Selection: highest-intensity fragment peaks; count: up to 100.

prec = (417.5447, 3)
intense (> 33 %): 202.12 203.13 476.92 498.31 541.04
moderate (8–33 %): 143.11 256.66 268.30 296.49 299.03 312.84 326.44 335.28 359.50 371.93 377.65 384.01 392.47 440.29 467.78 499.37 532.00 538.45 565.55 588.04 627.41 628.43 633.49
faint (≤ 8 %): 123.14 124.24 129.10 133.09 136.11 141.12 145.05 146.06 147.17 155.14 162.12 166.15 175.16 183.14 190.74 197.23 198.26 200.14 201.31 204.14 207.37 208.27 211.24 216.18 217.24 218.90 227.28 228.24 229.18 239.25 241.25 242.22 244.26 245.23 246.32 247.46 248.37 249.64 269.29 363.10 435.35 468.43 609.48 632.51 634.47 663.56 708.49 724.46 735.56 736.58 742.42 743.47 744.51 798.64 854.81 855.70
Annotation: 175.16 (y1 +R), 335.28 (y2 +C[Carbamidomethyl]), 498.31 (y3 +Y), 627.41 (y4 +E), 742.42 (y5 +D), 371.93 (y5++), 476.92 (y7++ +PI), 541.04 (y8++ +K), 312.84 (b5++), 377.65 (b6++ +E), 467.78 (y7-H2O++), 532.00 (y8-H2O++), 143.11 (a1), 499.37 (y3 M+1), 743.47 (y5 M+1)
Likeliest peptide: [Carbamidomethyl]-LKPIDEYC[Carbamidomethyl]R
Confidence: probable, 85%
Modified residues: carbamidomethylation on the N-terminus and carbamidomethylation on C8; Formula: C54H87N15O17S; Calculated monoisotopic mass: 1249.6125 Da; Bond coverage: 7 of 8; Protein: SH3 and PX domain-containing protein 2A (SH3PXD2A, Q5TCZ1); Protein positions: 94-102; Precursor neutral mass: 1249.612 Da; Stretches of unproven order: P3-I4

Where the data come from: Species sampled: Homo sapiens. Conditions of this sample: strain: MDA-MB-231; material: cells; extract: avidin pulldown of biotinylated proteins. Cleaved with trypsin. Data were collected on LTQ Orbitrap Velos. MS2 resolution: low (0.5 m/z tolerance).